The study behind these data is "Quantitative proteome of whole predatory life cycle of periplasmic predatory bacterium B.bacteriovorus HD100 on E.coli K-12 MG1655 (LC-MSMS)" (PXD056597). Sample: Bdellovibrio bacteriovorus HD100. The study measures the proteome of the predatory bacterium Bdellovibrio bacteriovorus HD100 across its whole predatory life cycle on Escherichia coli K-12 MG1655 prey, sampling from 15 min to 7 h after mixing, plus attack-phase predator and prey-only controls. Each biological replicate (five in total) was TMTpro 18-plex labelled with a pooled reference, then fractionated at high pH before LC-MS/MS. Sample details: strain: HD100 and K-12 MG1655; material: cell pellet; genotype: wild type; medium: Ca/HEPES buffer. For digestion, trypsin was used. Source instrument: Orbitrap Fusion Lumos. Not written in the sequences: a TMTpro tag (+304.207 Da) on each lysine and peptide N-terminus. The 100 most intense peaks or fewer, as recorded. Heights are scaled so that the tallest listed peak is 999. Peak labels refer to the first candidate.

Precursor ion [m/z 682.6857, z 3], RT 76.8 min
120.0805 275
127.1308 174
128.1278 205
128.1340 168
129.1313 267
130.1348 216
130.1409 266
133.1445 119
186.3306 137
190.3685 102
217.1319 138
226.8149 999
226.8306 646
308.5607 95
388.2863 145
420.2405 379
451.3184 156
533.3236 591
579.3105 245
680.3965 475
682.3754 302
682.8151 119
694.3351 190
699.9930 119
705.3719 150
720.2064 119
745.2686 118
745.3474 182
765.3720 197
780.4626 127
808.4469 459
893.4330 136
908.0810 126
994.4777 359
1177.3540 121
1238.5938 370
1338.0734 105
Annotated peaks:
  120.0805 imm F
  127.1308 reporter ion
  128.1278 reporter ion
  128.1340 reporter ion
  129.1313 reporter ion
  130.1348 reporter ion
  130.1409 reporter ion
  133.1445 reporter ion
  420.2405 b1
  533.3236 b2
  579.3105 y5
  680.3965 b3
  694.3351 y6
  765.3720 y7
  808.4469 b4
  893.4330 y8
  994.4777 y9
  1238.5938 y11
Suggested sequence: DIFQPFTQADTTTTR
Probability: 99%
Modifications: only the fixed ones
Molecular formula: C84[13C]7H141N21[15N]2O30
Precursor error: -1.8 ppm
Intensity explained: 56%
Protein match: histidine kinase (Bd3613, Q6MHD7)
Location: 314-328
Taxon: Bdellovibrio bacteriovorus
Observed mass: 2045.035 Da
Stretches of unproven order: P5-F6, T11-R15